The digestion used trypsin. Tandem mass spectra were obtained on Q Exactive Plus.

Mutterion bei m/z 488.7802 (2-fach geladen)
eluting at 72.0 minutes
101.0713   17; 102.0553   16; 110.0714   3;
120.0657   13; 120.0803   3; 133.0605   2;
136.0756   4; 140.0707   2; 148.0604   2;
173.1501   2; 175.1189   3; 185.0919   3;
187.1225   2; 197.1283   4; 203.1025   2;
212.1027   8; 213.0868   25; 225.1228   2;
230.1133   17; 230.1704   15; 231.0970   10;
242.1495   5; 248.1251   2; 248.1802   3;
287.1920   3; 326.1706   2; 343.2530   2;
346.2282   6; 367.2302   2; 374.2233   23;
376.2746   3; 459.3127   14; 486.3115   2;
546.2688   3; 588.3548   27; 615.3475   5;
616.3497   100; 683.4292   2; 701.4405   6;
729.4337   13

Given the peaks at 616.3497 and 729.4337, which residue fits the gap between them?
The match is leucine or isoleucine (L/I): gap 113.0840, residue mass 113.0841.

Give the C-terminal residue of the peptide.
T, that is, threonine.

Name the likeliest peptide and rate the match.
(tmt)-GSLELQT (0.95)

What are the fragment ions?
120.0657 → y1
248.1251 → y2
287.1920 → b1
374.2233 → b2
616.3497 → b4
729.4337 → b5
102.0553 → y1-H2O
230.1133 → y2-H2O
231.0970 → y2-NH3
346.2282 → a2
459.3127 → a3
588.3548 → a4
701.4405 → a5
242.1495 → internal LQ
101.0713 → immonium Q
230.1704 → tag ion

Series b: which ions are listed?
b1, b2, b4 and b5.

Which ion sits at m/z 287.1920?
You are looking at b1 at m/z 287.1920, which corresponds to the first residue (G), charge 1+.

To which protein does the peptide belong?
BPI fold containing family A member 2 (BPIFA2, F7DU87), residues 148 to 154 (other genes whose proteins hold it: 1).